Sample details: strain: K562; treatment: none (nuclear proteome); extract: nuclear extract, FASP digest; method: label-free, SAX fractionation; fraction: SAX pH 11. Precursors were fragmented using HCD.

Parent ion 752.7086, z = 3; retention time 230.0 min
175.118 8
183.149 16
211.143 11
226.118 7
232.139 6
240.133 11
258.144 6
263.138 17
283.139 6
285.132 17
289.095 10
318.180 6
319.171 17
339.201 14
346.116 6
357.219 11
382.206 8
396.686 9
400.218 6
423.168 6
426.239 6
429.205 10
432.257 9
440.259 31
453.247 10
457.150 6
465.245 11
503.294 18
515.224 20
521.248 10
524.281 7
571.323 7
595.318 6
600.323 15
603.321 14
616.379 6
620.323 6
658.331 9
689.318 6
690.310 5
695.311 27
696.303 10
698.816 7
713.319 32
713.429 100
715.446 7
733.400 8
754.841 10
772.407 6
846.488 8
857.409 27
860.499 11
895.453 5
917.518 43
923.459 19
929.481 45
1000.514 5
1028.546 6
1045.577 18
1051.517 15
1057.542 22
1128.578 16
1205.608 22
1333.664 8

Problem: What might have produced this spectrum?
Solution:
#1 HFTEPTPIQC[Carbamidomethyl]QGFPLALSGR, 0.99

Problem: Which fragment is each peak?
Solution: {"713.429": "y7", "917.518": "y9", "713.319": "b6", "695.311": "b6-H2O", "1205.608": "y11", "515.224": "b4", "923.459": "b8", "503.294": "y5", "1045.577": "y10", "319.171": "y3", "285.132": "b2", "183.149": "internal-PI-CO", "1051.517": "b9", "339.201": "internal-PIQ", "240.133": "internal-LSG-H2O", "357.219": "y7^2", "860.499": "y8", "211.143": "internal-PI", "289.095": "internal-QC[Carbamidomethyl]", "396.686": "b7-H2O^2", "658.331": "y12-H2O^2", "432.257": "y4", "1333.664": "y12", "175.118": "y1", "698.816": "b12^2", "346.116": "internal-C[Carbamidomethyl]QG", "232.139": "y2", "616.379": "y6", "772.407": "y14^2", "1028.546": "y10-NH3", "258.144": "internal-LSG", "690.310": "b12-NH3^2"}

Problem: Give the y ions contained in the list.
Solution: y1, y2, y3, y4, y5, y6, y7, y8, y9, y10, y11, y12 and y14.